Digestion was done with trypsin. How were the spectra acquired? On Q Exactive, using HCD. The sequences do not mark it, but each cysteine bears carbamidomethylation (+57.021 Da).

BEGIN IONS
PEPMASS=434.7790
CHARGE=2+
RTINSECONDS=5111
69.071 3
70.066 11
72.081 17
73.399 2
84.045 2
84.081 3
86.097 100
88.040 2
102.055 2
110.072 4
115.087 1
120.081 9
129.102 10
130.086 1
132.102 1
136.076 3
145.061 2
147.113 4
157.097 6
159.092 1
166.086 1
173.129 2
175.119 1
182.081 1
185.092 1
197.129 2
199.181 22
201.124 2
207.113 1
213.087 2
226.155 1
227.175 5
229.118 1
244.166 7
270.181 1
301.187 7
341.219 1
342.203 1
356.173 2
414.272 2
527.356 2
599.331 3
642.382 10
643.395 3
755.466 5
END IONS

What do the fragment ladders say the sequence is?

Since the precursor at m/z 434.7790 has charge 2+, its neutral mass is 867.543 Da.

y ions in order from the C-terminus, measured from water plus a proton (19.018):
y1 147.113: +128.095 = K
y2 244.166: +97.053 = P
y3 301.187: +57.021 = G
y4 414.272: +113.085 = L/I
y5 527.356: +113.084 = L/I
y6 642.382: +115.026 = D
y7 755.466: +113.084 = L/I
What remains between the final y ion and the whole peptide (MH+)? 113.08 = L/I

For the b series, read from the N-terminus and start from a proton (1.007):
b2 227.175: +226.168 = possibly L/I + L/I
b3 342.203: +115.028 = D

For the matched peptide, ILDLLGPK, the calculated mass is 867.543 Da. Note that the steps do not separate L from I.

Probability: 0.99
Fragment matches: immonium P (70.07), immonium K-NH3 (84.08), immonium L/I (86.10), immonium D (88.04), y1-H2O+ (129.10), y1-NH3+ (130.09), y1+ (147.11), a2+ (199.18), internal LD-CO (201.12), y2-H2O+ (226.16), b2+ (227.18), internal LD (229.12), y2+ (244.17), y3+ (301.19), b3+ (342.20), y4+ (414.27), y5+ (527.36), y6+ (642.38), y7+ (755.47)